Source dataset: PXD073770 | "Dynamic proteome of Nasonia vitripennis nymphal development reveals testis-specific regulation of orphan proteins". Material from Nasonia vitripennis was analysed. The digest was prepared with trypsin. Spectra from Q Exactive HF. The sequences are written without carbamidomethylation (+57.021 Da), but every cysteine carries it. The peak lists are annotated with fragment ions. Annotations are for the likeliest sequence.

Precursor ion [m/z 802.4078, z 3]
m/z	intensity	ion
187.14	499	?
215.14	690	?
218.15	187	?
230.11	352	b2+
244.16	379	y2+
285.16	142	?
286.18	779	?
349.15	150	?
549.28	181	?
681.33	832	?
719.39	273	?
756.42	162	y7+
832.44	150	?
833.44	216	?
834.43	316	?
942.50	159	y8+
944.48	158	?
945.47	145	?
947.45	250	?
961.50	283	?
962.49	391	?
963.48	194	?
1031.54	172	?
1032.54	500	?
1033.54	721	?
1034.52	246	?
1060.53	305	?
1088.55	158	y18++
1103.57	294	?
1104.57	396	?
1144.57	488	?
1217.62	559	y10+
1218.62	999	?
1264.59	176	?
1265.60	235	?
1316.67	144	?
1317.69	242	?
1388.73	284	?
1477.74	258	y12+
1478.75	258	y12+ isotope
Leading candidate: TQEEALQKPYQFWSTQPVPK
Confidence: 0.90
Elemental formula: C111H165N27O33
Mass error: -2.0 ppm
Intensity explained: 17%
Bond coverage: 6 of 19
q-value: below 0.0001
Protein: Glycylpeptide N-tetradecanoyltransferase (A0A7M7QFJ6)
Protein positions: 104-123
Organism: Nasonia vitripennis
Residues the ladder does not order: T1-Q2, E3-K8, P9-Y10, Q11-F12, S14-V18, P19-K20